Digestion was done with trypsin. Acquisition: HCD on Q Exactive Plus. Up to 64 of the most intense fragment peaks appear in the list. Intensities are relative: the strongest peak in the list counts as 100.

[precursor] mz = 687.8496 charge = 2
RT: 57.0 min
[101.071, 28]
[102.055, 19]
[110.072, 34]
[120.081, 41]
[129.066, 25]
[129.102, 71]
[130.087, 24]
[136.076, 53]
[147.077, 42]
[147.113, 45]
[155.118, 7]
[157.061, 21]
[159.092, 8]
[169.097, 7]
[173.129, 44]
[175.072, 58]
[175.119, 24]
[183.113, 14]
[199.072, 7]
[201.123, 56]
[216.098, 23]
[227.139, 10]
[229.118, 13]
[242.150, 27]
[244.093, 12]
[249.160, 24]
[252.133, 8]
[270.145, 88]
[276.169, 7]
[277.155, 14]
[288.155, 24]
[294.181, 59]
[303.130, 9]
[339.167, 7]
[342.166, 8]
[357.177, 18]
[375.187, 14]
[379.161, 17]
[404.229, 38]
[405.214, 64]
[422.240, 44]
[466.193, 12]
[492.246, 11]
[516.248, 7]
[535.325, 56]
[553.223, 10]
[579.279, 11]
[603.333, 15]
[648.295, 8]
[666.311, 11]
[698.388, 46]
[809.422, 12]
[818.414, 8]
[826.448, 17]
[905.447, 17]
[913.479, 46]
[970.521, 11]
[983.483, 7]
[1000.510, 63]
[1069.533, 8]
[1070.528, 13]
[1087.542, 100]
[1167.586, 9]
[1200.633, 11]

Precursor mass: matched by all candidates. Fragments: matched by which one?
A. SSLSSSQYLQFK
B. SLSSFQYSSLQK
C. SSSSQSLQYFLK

(A)
How many b and y ions match? 13 for A, 6 for B and 4 for C.

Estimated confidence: high
Marked peaks:
m/z 101.071: Imm-Q
m/z 120.081: Imm-F
m/z 129.102: y1-H2O
m/z 130.087: y1-NH3
m/z 136.076: Imm-Y
m/z 147.077: a2
m/z 147.113: y1
m/z 157.061: b2-H2O
m/z 173.129: int SL-CO
m/z 175.072: b2
m/z 183.113: int SL-H2O
m/z 201.123: int SL
m/z 216.098: int SQ
m/z 242.150: int LQ
m/z 270.145: b3-H2O
m/z 276.169: y2-H2O
m/z 277.155: y2-NH3
m/z 288.155: b3
m/z 294.181: y2
m/z 303.130: int SSQ
m/z 357.177: b4-H2O
m/z 375.187: b4
m/z 379.161: int SQY
m/z 404.229: y3-H2O
m/z 405.214: y3-NH3
m/z 422.240: y3
m/z 466.193: int SSQY
m/z 492.246: y8-NH3++
m/z 535.325: y4
m/z 698.388: y5
m/z 809.422: y6-NH3
m/z 826.448: y6
m/z 913.479: y7
m/z 983.483: y8-NH3
m/z 1000.510: y8
m/z 1069.533: y9-H2O
m/z 1087.542: y9
m/z 1200.633: y10